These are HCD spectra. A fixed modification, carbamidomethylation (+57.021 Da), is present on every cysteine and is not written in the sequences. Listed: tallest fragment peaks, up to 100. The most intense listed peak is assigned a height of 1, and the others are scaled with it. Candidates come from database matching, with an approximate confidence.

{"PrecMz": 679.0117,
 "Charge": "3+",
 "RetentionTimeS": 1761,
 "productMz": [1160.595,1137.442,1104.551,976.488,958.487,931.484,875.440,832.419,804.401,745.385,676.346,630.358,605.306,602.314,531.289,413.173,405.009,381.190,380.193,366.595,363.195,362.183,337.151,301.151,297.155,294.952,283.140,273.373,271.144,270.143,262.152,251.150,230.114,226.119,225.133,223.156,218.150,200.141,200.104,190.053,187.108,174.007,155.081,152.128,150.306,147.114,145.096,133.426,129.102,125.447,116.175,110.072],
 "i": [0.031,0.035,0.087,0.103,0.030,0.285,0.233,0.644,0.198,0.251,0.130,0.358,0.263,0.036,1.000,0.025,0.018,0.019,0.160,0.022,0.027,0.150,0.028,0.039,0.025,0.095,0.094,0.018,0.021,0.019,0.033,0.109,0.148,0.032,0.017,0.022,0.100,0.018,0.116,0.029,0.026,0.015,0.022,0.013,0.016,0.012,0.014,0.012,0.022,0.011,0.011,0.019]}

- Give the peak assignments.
  110.072 is imm(H); 187.108 is int. VS; 200.104 is int. QA; 223.156 is a2; 226.119 is int. PQ; 230.114 is int. TQ; 251.150 is b2; 262.152 is y2; 270.143 is int. PAT; 283.140 is int. QAT-H2O; 297.155 is int. PQA; 301.151 is int. QAT; 362.183 is b3-H2O; 363.195 is y3; 380.193 is b3; 531.289 is y5; 602.314 is b11++; 605.306 is b5; 630.358 is y6; 676.346 is b6; 745.385 is y7; 804.401 is b7; 832.419 is y8; 875.440 is b8; 931.484 is y9; 958.487 is b9-H2O; 976.488 is b9; 1104.551 is b10; 1160.595 is y11

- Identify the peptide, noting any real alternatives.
  HLEPQAQATQVSDVPATSR - very high, 99%

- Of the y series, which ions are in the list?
  y2, y3, y5, y6, y7, y8, y9 and y11.

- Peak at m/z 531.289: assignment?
  m/z 531.289 represents y5, namely the last 5 residues (PATSR), charge 1+.

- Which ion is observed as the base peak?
  For m/z 531.289, the assignment is y5: the last 5 residues (PATSR), charge 1+.

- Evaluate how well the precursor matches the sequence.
  Computed m/z 679.0116, giving +0.1 ppm error.